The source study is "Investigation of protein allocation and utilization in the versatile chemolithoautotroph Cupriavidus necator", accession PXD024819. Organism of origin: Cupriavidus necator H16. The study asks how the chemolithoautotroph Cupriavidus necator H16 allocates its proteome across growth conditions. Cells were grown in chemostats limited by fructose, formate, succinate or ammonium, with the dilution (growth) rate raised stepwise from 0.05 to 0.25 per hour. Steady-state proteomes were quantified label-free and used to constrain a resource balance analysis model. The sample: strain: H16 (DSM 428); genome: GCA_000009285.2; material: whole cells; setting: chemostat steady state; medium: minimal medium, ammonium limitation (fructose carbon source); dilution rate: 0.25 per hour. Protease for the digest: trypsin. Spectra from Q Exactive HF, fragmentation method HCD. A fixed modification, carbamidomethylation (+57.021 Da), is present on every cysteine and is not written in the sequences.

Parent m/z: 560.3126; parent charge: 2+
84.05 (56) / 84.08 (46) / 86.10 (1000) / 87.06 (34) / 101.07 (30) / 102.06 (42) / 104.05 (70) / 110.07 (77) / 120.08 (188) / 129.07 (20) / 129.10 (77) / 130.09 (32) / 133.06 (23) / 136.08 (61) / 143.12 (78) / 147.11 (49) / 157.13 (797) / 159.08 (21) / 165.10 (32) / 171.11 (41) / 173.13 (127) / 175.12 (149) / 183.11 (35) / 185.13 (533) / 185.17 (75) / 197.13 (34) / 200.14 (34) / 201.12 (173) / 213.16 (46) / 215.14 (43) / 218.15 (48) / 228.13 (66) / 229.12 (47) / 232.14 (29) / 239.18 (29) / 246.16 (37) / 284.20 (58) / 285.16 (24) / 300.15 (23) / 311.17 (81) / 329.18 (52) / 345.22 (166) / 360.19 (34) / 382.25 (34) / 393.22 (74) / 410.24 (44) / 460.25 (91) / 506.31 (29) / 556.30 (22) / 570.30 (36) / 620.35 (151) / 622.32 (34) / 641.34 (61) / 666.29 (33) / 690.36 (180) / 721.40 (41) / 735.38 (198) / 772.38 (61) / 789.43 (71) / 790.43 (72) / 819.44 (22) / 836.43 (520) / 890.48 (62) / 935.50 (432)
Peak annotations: 175.12 (y1 +R) | 246.16 (y2 +A) | 393.22 (y3 +F) | 506.31 (y4 +L) | 620.35 (y5 +N) | 735.38 (y6 +D) | 836.43 (y7 +T) | 935.50 (y8 +V) | 185.13 (b2 +AI) | 284.20 (b3 +V) | 157.13 (a2) | 173.13 (int. VT-CO) | 183.11 (int. VT-H2O) | 185.17 (int. IV-CO) | 200.14 (int. NL-CO) | 201.12 (int. VT) | 213.16 (int. IV) | 228.13 (int. NL) | 86.10 (immonium L/I) | 87.06 (immonium N) | 120.08 (immonium F)
Match: AIVTDNLFAR
Confidence: 0.99
Modifications: none; Calculated monoisotopic mass: 1118.6084 Da; Mass error: +2.0 ppm; Matched intensity: 68%; Bonds covered: 8 of 9; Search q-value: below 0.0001; Protein: PTS IIA-like nitrogen-regulatory protein PtsN (H16_A0384, Q0KEN7); Position in protein: 42-51; Organism: Cupriavidus necator; Observed mass: 1118.611 Da